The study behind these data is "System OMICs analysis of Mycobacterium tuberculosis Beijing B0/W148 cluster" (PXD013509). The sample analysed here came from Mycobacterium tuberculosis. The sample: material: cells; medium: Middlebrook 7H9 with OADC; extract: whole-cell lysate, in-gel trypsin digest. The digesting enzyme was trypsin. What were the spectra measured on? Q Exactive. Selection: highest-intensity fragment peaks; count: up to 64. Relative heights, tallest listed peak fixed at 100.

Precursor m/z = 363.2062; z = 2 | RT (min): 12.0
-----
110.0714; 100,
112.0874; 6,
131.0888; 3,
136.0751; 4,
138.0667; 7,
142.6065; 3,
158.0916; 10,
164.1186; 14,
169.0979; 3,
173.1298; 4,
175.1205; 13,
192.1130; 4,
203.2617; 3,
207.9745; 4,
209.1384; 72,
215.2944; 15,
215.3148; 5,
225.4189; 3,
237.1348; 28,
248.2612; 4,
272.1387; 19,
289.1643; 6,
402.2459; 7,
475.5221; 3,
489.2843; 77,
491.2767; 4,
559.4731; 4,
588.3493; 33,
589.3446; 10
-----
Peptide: HVSIGGR (0.99)
PTMs: none; Formula: C30H52N12O9; Calculated monoisotopic mass: 724.3980 Da; Intensity explained: 80%; Bonds covered: 5 of 6; Protein: Chaperone MoxR1 (moxR1, Q79FN7); Position in protein: 162-168; Stretches of unproven order: none
Peak identities: 110.0714 imm(H); 112.0874 imm(R-NH3); 158.0916 y1-NH3+; 175.1205 y1+; 209.1384 a2+; 237.1348 b2+; 272.1387 y3-NH3+; 289.1643 y3+; 402.2459 y4+; 489.2843 y5+; 588.3493 y6+